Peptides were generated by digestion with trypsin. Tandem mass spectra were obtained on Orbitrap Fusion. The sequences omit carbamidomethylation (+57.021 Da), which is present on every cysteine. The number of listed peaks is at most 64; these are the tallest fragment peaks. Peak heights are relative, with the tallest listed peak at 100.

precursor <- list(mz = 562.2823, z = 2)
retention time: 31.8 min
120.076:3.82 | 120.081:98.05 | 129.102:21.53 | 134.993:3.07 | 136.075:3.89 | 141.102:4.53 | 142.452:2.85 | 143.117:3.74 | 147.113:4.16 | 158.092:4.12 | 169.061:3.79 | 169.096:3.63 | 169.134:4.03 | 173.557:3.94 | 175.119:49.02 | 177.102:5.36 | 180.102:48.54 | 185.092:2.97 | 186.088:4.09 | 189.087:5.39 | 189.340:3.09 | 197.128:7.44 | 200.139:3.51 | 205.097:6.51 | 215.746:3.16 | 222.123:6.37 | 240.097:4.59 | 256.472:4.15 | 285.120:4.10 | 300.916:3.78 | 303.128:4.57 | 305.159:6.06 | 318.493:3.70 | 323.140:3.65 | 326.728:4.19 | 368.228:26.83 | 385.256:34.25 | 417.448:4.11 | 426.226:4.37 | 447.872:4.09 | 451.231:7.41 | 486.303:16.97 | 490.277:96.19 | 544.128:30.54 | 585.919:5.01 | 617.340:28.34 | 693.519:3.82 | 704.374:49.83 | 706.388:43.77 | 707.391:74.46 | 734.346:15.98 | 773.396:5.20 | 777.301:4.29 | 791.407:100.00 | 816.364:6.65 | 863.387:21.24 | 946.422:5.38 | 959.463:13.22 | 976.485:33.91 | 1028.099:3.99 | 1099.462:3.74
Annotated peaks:
y1 +R: 175.119
y3 +PL: 385.256
y4 +T: 486.303
y5 +M: 617.340
y6 +S: 704.374
y7 +S: 791.407
y9 +GQ: 976.485
b2 +FG: 205.097
y1-NH3: 158.092
y3-NH3: 368.228
y7-H2O: 773.396
y8-H2O 2+: 451.231
y9-NH3: 959.463
a2: 177.102
a3: 305.159
int. GQ: 186.088
int. QSS-H2O: 285.120
int. QSS: 303.128
Imm-F: 120.081
Match: FGQSSMTPLR - firm, 99%
Modifications: none
Mass error: +0.8 ppm